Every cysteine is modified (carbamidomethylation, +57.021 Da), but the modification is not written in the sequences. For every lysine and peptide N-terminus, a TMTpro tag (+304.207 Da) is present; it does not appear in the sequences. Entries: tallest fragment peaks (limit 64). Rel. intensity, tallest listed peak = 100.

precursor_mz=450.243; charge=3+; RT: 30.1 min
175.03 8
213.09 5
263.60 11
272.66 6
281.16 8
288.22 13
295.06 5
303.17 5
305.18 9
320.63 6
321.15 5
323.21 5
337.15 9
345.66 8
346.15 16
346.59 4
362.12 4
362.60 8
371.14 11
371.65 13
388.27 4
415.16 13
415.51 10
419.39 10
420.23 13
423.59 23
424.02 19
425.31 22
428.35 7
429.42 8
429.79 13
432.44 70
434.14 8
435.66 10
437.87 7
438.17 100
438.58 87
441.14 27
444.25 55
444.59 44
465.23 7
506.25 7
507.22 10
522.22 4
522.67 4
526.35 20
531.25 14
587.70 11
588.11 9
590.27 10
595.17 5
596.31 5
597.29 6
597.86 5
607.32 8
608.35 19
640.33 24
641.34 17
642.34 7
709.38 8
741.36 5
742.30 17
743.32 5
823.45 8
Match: N(deam)STTNTHLR (high, 98%)
Modified residues: deamidation on N1
Monoisotopic mass: 1347.7067 Da
Intensity explained: 28%
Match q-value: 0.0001
Order not fixed by the main ion series: none
Assigned peaks:
175.03 → y1
288.22 → y2
425.31 → y3
526.35 → y4
263.60 → y4(2+)
640.33 → y5
320.63 → y5(2+)
741.36 → y6
371.14 → y6(2+)
465.23 → y8(2+)
420.23 → b1
507.22 → b2
608.35 → b3
709.38 → b4
823.45 → b5
531.25 → b7(2+)
588.11 → b8(2+)
444.25 → parent-H2O(3+)

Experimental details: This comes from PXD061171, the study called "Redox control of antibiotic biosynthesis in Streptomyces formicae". Species of origin: Streptomyces formicae. Sample conditions: material: whole-cell biomass; medium: SFM agar; time: 5 days growth. Cleaved with trypsin. The fragmentation method was CID, and the measurements were made on Orbitrap Eclipse. Fragments were measured at unit resolution, so match them within 0.5 m/z.